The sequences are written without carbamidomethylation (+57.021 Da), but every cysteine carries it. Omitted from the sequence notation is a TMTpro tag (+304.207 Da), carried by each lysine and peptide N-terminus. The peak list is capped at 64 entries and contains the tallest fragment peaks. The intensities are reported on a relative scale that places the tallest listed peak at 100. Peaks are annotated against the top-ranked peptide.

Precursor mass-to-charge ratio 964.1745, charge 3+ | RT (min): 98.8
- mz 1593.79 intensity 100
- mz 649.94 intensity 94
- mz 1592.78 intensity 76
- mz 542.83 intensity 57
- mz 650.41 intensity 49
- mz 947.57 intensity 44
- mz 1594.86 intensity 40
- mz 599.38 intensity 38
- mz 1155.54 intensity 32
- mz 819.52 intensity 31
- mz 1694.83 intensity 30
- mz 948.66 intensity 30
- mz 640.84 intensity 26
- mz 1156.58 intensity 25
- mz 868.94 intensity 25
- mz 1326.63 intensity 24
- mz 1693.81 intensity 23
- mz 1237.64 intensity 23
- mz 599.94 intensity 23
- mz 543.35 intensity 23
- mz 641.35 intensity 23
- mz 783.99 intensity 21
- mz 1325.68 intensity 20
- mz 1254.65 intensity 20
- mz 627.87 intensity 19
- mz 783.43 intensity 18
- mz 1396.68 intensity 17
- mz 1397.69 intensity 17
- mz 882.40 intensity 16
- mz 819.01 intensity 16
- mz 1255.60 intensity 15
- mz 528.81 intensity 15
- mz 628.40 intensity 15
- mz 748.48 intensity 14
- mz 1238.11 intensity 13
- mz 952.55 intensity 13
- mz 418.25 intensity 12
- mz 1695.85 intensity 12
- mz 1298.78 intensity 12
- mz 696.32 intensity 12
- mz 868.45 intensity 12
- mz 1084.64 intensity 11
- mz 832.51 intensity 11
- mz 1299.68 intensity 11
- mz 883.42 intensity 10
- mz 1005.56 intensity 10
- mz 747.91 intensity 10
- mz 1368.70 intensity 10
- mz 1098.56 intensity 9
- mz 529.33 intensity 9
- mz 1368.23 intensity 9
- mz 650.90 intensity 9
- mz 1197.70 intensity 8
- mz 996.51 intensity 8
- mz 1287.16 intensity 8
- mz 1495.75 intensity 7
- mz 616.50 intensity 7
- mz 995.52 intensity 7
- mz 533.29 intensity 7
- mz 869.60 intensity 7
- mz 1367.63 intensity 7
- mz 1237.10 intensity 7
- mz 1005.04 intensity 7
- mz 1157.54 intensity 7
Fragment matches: 649.94 -> b9++, 1592.78 -> y14, 542.83 -> b7++, 947.57 -> b6, 599.38 -> b8++, 1155.54 -> y9, 1694.83 -> y15 isotope, 1156.58 -> y9 isotope, 868.94 -> b14++, 1693.81 -> y15, 1325.68 -> y11, 1254.65 -> y10, 627.87 -> y10++, 783.43 -> b12++, 1396.68 -> y12, 1397.69 -> y12 isotope, 882.40 -> y7, 819.01 -> b13++, 1255.60 -> y10 isotope, 418.25 -> y4, 1298.78 -> b9, 696.32 -> y6, 1084.64 -> b7, 832.51 -> b5, 1299.68 -> b9 isotope, 883.42 -> y7 isotope, 1005.56 -> b16++, 747.91 -> b11++, 1098.56 -> b17++, 1197.70 -> b8, 1287.16 -> b20++, 1495.75 -> y13, 616.50 -> b3, 995.52 -> y8, 533.29 -> y5, 1237.10 -> b19++
Leading candidate: VVLSEDHLTPVAAVCLWYDVGSR, probability 0.99
Chemical formula: C124[13C]7H205N31[15N]2O38S
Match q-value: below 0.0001
Observed mass: 2889.502 Da
Residues the ladder does not order: V1-L3, S4-E5, G21-R23

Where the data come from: organism=Streptomyces formicae. For digestion, trypsin was used. Instrument and fragmentation method: Orbitrap Eclipse, CID. Fragments were measured at unit resolution, so match them within 0.5 m/z.